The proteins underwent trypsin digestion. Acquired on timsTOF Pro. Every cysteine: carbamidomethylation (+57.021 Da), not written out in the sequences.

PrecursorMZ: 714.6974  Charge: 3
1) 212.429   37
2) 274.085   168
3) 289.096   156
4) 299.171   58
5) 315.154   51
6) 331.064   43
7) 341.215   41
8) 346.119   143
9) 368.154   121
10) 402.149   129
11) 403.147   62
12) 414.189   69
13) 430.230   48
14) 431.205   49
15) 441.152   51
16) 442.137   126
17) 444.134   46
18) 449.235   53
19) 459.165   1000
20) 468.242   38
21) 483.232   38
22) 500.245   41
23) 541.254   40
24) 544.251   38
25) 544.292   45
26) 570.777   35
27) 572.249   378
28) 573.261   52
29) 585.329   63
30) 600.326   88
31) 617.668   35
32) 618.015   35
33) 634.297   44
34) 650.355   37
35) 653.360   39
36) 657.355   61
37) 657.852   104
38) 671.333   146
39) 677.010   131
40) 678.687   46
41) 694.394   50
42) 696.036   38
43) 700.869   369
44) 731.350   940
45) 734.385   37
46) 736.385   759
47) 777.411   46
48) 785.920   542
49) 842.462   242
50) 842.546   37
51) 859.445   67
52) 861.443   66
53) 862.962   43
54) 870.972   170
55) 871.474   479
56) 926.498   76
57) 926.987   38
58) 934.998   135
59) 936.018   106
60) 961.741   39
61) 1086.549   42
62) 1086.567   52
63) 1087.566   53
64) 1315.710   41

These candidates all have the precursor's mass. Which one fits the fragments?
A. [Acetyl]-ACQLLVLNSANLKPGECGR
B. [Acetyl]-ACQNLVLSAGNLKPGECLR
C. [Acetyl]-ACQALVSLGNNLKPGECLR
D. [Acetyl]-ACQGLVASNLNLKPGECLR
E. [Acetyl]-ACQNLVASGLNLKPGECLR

Candidate D, [Acetyl]-ACQGLVASNLNLKPGECLR. Matched b and y fragment ions: 4 for A, 9 for B, 9 for C, 16 for D and 10 for E.

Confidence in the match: confident, 99%
Assigned peaks: 274.085 = b2, 289.096 = int(CQ), 299.171 = int(QGL), 341.215 = int(LNL), 346.119 = int(CQG), 430.230 = y7 2+, 431.205 = y3-NH3, 441.152 = b4-H2O, 442.137 = b4-NH3, 459.165 = b4, 544.251 = a5, 572.249 = b5, 600.326 = y10 2+, 634.297 = y5, 657.355 = y11 2+, 677.010 = y18 3+, 700.869 = y12 2+, 731.350 = y6, 736.385 = y13 2+, 777.411 = y14-NH3 2+, 785.920 = y14 2+, 842.462 = y15 2+, 859.445 = y7, 870.972 = y16 2+, 934.998 = y17 2+, 1086.567 = y9, 1087.566 = y9 M+1